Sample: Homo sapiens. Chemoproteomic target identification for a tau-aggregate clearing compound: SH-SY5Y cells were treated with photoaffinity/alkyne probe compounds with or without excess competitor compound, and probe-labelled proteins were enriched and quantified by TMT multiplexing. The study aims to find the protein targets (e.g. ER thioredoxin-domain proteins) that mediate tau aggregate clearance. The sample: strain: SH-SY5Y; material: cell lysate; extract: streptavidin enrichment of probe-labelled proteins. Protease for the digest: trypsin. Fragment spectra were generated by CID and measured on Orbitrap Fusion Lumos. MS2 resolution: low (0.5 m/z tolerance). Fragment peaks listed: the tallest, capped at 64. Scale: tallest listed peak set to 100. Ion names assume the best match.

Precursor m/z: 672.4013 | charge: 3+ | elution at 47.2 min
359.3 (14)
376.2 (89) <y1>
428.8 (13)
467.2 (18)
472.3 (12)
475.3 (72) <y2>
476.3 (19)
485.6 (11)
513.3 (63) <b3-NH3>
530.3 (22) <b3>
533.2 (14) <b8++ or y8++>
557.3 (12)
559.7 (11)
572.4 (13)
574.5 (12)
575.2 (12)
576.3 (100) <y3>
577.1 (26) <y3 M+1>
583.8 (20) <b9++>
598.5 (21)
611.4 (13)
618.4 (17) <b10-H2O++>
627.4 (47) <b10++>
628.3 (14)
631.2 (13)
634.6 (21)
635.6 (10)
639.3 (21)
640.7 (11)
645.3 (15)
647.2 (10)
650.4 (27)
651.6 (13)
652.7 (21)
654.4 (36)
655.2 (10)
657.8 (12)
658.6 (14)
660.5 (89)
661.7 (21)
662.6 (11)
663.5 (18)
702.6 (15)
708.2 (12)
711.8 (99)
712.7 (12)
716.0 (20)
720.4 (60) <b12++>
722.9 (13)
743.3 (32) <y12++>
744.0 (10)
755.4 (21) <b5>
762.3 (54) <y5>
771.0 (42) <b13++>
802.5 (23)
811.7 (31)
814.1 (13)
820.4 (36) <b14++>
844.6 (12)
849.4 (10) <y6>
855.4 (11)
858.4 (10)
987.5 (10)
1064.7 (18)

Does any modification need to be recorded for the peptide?
Yes: a TMT 6/10/11-plex tag on K3 and a TMT 6/10/11-plex tag on K15.

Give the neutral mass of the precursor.
Mass (neutral) 2014.182 Da, computed as (m/z − 1.00728) × 3.

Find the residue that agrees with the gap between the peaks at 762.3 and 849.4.
It works out to 87.1, which fits serine (S) (residue mass 87.0).

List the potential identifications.
ATK(tmt)PQPVNTSSVTVK(tmt), high, 99%

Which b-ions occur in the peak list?
b3, b5, b9, b10, b12, b13 and b14.

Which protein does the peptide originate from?
Cytoskeleton-associated protein 2 (CKAP2, Q8WWK9), residues 215 to 229.

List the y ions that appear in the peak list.
y1, y2, y3, y5, y6 and y12.